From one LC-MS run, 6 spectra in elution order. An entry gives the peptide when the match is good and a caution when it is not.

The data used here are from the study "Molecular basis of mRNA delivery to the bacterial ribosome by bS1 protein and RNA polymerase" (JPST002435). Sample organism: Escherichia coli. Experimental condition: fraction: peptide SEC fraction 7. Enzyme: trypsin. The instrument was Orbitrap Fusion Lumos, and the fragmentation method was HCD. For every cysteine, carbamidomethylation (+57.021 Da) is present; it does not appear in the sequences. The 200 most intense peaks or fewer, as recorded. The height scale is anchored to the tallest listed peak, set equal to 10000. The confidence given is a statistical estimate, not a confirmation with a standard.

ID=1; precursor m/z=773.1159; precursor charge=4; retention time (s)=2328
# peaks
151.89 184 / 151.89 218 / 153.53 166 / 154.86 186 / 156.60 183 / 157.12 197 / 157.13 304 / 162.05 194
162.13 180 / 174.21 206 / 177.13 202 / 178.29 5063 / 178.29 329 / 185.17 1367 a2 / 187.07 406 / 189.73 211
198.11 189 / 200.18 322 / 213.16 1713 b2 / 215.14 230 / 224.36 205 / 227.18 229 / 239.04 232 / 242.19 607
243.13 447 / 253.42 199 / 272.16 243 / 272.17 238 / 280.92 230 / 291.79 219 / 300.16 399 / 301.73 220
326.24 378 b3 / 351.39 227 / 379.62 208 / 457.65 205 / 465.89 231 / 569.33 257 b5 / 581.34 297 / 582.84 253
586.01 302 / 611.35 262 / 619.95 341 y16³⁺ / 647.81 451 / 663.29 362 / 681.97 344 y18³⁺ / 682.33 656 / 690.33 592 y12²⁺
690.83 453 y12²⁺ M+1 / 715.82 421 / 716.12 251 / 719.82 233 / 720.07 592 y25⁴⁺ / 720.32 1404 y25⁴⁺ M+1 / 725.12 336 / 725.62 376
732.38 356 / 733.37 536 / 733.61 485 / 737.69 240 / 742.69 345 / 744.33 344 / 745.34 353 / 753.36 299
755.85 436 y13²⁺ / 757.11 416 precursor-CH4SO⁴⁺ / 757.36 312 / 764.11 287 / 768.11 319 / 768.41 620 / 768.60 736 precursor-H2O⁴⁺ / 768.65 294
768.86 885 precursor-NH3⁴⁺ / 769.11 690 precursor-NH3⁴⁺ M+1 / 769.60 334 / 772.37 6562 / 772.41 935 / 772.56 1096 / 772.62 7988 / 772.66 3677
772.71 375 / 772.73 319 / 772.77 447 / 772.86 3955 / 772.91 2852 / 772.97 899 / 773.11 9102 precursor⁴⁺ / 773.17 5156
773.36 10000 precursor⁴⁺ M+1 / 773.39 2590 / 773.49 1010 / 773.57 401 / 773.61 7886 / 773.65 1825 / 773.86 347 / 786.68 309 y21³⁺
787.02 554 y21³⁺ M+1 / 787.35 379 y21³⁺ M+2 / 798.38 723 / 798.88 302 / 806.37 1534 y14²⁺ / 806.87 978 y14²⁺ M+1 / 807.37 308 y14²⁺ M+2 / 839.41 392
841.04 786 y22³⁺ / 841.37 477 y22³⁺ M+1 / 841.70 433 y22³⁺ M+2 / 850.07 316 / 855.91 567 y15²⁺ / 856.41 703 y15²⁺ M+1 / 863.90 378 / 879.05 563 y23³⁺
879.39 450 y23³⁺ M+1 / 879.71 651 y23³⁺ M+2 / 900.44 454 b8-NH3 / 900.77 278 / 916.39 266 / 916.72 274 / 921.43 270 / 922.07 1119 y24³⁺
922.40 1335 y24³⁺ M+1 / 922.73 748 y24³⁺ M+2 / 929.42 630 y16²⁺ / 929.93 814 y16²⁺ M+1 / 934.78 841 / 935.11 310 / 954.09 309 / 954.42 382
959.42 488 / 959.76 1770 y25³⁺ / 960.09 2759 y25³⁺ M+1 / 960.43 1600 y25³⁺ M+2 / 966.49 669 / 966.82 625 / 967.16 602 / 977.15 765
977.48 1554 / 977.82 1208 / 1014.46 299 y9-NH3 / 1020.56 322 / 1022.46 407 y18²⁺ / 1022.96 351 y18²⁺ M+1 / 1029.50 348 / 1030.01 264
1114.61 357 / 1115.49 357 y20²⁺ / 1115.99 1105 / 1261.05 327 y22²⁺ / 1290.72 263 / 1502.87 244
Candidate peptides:
* LVIENYQGEGEM[Oxidation]VTMPNHPNKPEM[Oxidation]GSR, 50%
* LVIENYQGEGEM[Oxidation]VTM[Oxidation]PNHPNKPEMGSR, 40%
Localization is not certain.

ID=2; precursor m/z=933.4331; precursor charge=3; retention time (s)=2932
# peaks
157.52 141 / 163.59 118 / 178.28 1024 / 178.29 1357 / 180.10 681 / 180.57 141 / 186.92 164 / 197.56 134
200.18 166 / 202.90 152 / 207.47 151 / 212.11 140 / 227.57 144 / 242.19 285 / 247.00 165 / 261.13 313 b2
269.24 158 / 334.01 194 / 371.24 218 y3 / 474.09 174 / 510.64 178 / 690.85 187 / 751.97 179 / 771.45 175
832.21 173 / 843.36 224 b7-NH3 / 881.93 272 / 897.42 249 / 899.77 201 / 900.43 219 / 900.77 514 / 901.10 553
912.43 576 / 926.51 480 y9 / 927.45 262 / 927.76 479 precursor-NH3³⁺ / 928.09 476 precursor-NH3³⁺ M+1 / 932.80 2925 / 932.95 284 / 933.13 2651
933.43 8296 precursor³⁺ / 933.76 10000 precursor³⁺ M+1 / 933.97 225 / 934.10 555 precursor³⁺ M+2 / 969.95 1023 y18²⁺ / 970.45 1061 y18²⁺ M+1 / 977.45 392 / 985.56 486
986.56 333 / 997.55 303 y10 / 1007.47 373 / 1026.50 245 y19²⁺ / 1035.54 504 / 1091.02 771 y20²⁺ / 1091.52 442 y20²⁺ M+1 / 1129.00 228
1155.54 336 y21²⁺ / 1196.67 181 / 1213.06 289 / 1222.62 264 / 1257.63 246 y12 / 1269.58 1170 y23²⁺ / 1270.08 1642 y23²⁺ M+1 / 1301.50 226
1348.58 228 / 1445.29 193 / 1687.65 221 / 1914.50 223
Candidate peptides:
* LM[Oxidation]NNEEISEEAQHEMAAEAGINPVR, 90%
Elemental formula: C114H184N34O44S2 | Calculated monoisotopic mass: 2797.2647 Da | Precursor mass error: +4.6 ppm | Intensity explained: 59% | Bond coverage: 9 of 24 | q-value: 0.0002 | Order not fixed by the main ion series: L1-M2, S8-H13, E14-M15, A17-N22, P23-R25

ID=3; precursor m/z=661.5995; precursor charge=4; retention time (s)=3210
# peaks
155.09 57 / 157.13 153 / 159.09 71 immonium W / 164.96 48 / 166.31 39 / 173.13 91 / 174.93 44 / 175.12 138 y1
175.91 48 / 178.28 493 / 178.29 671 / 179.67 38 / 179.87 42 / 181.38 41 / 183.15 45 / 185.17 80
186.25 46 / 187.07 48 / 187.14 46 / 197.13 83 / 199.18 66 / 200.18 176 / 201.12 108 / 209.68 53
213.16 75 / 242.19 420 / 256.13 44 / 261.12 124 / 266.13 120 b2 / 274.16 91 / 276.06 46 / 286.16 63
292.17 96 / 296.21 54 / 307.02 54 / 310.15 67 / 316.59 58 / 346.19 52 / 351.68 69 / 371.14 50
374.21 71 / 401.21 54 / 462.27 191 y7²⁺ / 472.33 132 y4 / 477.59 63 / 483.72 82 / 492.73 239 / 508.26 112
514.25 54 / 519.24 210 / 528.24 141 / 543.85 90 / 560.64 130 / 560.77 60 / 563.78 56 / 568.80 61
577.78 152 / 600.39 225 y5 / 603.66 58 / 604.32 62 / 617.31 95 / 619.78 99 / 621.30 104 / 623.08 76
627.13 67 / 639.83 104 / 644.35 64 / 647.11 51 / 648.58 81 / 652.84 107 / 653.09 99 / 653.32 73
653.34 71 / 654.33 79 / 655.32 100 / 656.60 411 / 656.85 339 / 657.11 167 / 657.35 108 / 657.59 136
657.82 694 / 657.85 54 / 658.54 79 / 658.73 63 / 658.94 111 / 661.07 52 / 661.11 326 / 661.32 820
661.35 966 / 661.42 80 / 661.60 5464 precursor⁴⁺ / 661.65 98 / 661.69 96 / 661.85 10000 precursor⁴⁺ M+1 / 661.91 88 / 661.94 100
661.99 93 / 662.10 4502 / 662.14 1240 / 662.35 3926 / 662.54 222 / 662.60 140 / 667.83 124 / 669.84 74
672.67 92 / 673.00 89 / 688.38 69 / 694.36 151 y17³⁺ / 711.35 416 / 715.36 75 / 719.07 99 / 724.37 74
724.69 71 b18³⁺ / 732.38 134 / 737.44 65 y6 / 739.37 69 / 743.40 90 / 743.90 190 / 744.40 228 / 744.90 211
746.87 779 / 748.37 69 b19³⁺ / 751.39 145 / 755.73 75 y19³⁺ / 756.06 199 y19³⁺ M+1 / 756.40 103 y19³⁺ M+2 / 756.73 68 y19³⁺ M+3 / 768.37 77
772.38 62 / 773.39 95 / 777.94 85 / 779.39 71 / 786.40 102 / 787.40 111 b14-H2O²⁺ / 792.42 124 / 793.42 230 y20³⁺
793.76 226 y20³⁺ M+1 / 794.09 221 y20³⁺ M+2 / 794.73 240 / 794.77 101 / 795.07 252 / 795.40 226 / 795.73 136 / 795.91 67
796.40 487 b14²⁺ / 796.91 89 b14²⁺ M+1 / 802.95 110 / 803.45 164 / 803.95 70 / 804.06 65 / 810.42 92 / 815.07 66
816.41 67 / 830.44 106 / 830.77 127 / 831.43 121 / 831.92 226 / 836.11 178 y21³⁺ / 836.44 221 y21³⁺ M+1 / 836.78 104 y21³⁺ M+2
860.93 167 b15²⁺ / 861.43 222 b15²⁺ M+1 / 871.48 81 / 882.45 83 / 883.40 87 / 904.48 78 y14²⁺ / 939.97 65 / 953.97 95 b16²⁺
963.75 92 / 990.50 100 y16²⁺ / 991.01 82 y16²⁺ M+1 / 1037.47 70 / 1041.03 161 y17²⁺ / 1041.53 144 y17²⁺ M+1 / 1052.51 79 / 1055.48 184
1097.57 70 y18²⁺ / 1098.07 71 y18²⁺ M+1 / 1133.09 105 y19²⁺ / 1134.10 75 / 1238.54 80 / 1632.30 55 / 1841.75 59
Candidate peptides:
* HQLALTGDEDRLELEWHQALLR, 99%
Elemental formula: C116H183N35O36 | Calculated monoisotopic mass: 2642.3565 Da | Precursor mass error: +4.7 ppm | Intensity explained: 42% | Bond coverage: 14 of 21 | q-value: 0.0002 | Order not fixed by the main ion series: G7-D8, E9-L14

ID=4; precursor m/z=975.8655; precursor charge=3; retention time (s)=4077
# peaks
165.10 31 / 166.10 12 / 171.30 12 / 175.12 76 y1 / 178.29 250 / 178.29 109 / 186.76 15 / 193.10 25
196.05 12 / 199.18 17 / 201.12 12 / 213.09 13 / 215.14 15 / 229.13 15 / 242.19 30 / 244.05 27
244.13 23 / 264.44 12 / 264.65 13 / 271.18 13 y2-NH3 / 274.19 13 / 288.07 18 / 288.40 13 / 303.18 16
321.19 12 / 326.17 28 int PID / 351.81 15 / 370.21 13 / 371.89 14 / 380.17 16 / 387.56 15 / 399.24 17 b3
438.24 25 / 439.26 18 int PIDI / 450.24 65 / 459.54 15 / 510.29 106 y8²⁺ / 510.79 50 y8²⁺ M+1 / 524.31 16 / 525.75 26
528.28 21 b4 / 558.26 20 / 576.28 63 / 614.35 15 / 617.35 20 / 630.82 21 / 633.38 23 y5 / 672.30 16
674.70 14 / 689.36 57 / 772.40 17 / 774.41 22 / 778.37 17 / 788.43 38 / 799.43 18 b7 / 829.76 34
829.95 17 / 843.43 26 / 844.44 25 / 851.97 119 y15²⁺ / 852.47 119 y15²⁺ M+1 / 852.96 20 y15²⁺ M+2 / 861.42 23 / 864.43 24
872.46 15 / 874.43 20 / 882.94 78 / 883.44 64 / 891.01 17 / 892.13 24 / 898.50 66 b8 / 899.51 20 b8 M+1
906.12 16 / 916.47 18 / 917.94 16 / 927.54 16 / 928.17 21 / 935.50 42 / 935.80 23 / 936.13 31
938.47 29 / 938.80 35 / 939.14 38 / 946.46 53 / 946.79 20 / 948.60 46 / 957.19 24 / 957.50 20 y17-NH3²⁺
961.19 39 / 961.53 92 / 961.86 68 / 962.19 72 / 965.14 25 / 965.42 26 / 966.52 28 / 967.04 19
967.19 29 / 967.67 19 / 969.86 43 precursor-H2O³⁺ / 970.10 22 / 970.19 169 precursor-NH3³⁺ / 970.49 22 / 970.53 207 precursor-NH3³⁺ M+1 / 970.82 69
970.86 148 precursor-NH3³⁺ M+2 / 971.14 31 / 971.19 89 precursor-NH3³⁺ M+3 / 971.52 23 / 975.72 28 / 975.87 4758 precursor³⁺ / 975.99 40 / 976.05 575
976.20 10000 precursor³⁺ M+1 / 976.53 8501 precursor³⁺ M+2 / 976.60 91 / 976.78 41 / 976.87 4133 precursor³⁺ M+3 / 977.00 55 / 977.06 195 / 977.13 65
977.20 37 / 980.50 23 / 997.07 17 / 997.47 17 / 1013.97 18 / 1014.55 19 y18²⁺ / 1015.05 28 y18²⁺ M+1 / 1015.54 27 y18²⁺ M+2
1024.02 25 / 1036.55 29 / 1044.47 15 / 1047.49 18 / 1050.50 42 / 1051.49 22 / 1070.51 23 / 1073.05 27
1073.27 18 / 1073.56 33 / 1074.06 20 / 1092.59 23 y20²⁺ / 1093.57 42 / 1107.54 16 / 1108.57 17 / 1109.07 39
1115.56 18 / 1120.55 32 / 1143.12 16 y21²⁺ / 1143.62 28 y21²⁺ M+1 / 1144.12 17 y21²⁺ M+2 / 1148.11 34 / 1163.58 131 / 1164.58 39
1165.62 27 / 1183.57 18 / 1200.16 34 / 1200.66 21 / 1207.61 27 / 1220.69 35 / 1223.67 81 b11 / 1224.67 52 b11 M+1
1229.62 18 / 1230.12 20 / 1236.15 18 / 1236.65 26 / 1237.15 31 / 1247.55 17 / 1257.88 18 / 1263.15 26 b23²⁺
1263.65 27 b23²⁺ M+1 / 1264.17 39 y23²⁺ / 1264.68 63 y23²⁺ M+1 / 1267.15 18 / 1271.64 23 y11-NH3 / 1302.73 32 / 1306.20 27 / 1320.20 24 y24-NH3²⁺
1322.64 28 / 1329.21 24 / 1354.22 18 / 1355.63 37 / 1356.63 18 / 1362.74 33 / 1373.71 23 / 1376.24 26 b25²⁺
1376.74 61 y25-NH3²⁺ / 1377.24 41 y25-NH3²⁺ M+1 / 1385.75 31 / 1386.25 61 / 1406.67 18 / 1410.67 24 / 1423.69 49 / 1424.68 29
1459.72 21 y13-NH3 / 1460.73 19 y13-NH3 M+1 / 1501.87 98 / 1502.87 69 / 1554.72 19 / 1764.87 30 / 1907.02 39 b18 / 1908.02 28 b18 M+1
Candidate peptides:
* RIEELTGVPIDIISTGPDRTETMILR, 90%
Elemental formula: C126H217N35O42S | Calculated monoisotopic mass: 2924.5641 Da | Precursor mass error: +3.6 ppm | Intensity explained: 84% | Bond coverage: 11 of 25 | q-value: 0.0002 | Order not fixed by the main ion series: R1-E3, P9-D11, I12-D18, R19-E21, T22-M23

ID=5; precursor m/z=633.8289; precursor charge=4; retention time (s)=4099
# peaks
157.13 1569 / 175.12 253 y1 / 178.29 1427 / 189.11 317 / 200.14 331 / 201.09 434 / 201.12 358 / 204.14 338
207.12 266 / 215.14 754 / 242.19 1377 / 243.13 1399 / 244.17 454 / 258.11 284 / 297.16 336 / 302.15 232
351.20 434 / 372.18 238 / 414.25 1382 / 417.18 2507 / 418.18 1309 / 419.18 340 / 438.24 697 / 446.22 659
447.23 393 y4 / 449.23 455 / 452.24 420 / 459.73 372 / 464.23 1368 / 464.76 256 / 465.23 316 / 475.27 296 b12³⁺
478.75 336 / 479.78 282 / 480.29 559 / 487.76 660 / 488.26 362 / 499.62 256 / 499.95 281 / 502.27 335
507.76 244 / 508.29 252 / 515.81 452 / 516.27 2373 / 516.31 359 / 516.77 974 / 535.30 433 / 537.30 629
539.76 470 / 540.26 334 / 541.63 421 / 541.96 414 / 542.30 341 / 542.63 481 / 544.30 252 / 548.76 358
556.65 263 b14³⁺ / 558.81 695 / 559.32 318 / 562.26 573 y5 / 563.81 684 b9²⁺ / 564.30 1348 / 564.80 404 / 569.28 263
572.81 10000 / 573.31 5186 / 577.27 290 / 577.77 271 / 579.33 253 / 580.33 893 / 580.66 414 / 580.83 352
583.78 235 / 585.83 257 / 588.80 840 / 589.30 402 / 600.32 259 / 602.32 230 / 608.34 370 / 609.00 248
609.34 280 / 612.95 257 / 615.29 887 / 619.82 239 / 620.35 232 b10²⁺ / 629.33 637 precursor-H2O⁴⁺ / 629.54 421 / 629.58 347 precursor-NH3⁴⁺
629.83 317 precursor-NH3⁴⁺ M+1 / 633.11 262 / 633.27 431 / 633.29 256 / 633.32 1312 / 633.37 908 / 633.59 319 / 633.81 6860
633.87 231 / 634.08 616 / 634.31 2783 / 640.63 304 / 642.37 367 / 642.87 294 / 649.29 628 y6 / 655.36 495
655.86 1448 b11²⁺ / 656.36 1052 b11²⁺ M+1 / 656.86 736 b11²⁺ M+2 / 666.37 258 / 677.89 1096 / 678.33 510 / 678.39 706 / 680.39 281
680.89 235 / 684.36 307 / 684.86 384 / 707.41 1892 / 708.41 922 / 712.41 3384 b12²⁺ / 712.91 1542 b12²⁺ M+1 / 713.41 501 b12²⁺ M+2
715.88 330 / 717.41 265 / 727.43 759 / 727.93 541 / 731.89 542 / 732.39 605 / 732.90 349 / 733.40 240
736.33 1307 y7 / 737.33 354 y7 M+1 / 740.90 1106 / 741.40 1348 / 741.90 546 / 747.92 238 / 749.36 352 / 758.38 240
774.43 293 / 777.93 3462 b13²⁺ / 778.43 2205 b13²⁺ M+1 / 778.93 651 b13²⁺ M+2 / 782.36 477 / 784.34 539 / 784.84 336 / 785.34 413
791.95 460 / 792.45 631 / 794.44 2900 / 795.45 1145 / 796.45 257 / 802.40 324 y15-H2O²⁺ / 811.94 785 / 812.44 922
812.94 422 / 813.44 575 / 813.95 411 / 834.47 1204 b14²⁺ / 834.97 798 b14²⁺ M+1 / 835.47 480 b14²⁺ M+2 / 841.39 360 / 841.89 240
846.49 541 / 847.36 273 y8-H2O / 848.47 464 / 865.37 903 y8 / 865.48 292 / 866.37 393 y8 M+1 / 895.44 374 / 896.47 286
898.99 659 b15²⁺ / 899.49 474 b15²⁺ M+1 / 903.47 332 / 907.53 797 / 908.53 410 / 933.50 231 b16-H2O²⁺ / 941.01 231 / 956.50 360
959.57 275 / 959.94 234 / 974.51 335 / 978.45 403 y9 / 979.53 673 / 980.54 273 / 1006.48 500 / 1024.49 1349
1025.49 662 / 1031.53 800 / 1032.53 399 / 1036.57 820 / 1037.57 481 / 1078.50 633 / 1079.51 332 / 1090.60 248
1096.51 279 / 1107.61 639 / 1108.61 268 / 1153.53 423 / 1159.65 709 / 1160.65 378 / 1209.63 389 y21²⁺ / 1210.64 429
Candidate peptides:
* NRREEILQSLALMLESSDGSQR, 90%
Elemental formula: C103H178N34O38S | Calculated monoisotopic mass: 2531.2762 Da | Precursor mass error: +4.1 ppm | Intensity explained: 20% | Bond coverage: 12 of 21 | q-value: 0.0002 | Order not fixed by the main ion series: R2-S9, G19-Q21

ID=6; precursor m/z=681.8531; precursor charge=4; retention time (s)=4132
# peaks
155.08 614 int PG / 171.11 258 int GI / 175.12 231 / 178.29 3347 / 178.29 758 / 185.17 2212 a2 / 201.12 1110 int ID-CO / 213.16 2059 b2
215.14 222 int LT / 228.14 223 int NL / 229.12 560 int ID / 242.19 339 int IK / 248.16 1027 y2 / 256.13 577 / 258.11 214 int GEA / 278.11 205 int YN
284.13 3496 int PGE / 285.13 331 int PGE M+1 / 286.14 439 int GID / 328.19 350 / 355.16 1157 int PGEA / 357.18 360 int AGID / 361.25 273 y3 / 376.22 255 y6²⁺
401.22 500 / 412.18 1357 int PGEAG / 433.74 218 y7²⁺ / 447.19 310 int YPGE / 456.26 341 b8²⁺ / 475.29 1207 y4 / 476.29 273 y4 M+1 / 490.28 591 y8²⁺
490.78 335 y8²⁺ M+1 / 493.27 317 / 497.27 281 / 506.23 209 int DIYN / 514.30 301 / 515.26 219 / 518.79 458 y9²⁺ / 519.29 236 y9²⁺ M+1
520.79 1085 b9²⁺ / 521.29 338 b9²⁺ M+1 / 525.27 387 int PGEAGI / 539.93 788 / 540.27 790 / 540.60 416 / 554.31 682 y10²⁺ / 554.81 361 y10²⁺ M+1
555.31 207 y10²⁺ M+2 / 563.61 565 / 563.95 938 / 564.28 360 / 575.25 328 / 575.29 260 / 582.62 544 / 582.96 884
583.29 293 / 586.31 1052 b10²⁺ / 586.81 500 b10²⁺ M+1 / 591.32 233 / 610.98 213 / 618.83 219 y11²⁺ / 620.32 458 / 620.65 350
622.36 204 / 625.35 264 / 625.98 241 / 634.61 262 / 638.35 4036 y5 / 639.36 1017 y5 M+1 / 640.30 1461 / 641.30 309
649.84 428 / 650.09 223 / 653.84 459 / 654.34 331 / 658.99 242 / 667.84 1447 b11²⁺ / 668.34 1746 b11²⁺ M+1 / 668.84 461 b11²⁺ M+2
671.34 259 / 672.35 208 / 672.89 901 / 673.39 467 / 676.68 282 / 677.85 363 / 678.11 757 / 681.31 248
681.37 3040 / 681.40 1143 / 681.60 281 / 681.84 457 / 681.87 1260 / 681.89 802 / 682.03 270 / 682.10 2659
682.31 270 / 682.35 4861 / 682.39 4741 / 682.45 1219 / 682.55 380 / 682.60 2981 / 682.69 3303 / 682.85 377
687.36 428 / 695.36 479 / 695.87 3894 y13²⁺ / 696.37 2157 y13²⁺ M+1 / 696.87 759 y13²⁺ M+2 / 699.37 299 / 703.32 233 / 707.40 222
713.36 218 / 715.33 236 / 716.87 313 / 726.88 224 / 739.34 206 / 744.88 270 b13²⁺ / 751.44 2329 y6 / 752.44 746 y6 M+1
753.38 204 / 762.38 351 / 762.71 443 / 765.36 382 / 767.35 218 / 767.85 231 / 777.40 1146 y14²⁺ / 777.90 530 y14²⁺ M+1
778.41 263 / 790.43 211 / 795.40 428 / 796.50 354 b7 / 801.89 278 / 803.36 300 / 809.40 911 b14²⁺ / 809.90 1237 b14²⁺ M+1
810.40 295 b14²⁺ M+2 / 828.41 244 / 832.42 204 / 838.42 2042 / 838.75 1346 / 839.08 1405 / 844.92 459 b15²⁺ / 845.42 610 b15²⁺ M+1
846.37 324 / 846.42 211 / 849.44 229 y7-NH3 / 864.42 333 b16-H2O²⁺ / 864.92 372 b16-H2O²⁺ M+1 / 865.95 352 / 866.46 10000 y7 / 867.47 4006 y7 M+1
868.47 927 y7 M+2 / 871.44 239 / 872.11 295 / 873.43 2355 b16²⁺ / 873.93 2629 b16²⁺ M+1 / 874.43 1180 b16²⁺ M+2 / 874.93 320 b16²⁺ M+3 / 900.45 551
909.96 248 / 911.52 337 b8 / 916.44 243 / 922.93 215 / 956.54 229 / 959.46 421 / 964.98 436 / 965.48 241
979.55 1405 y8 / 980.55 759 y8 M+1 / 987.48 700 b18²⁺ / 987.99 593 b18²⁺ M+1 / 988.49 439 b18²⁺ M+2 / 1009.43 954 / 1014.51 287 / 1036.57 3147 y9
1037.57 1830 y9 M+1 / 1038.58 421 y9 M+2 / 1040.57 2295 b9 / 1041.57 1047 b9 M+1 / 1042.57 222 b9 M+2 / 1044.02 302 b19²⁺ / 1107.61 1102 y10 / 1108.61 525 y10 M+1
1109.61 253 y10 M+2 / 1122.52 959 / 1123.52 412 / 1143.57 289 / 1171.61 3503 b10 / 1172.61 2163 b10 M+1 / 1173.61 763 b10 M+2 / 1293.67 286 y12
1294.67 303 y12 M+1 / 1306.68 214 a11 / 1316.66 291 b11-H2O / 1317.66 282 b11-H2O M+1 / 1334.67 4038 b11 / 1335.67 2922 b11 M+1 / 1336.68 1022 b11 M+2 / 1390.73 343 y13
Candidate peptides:
* IVIKVNEDEMYPGEAGIDIYNLTK, 99%
Elemental formula: C122H194N28O40S | Calculated monoisotopic mass: 2723.3728 Da | Precursor mass error: +3.9 ppm | Intensity explained: 60% | Bond coverage: 17 of 23 | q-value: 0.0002 | Order not fixed by the main ion series: I1-V2, I3-E7, T23-K24